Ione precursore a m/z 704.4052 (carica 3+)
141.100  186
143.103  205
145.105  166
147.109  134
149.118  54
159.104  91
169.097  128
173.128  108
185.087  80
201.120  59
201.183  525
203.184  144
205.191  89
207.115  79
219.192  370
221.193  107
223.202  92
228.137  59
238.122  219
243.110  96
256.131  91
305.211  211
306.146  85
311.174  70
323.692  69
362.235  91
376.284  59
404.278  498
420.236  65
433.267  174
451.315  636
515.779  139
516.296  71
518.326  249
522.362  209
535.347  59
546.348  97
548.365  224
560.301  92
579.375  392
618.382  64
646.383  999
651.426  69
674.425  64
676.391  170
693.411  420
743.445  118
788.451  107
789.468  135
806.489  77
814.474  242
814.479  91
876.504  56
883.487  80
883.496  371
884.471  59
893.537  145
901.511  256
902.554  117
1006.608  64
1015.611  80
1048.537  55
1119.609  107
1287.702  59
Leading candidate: [iTRAQ8plex]-VNQPASFAVSLNGAK[iTRAQ8plex]
How sure: almost certain
Modifications: an iTRAQ 8-plex tag on the N-terminus and an iTRAQ 8-plex tag on K15; Bonds covered: 13 of 14; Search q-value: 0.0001; Source protein: Filamin-A (FLNA, P21333); Organism: Homo sapiens; Order not shown by the fragments: F7-A8
Peak annotations:
169.097 → internal-PA
228.137 → internal-LN
243.110 → internal-NQ
256.131 → internal-PAS
305.211 → tag ion
306.146 → internal-ASF
376.284 → a1
404.278 → b1
451.315 → y1
518.326 → b2
522.362 → y2
579.375 → y3
618.382 → a3
646.383 → b3
676.391 → y4-NH3
693.411 → y4
743.445 → b4
788.451 → y13-H2O++
789.468 → y5-NH3
806.489 → y5
814.474 → b5
876.504 → y6-NH3
883.496 → b6-H2O
884.471 → b6-NH3
893.537 → y6
901.511 → b6
1119.609 → b8
1287.702 → b10-H2O

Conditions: Source species: Homo sapiens. Sample conditions: strain: Calu-3; material: cells. Peptides were generated by digestion with trypsin. Run on TripleTOF 5600.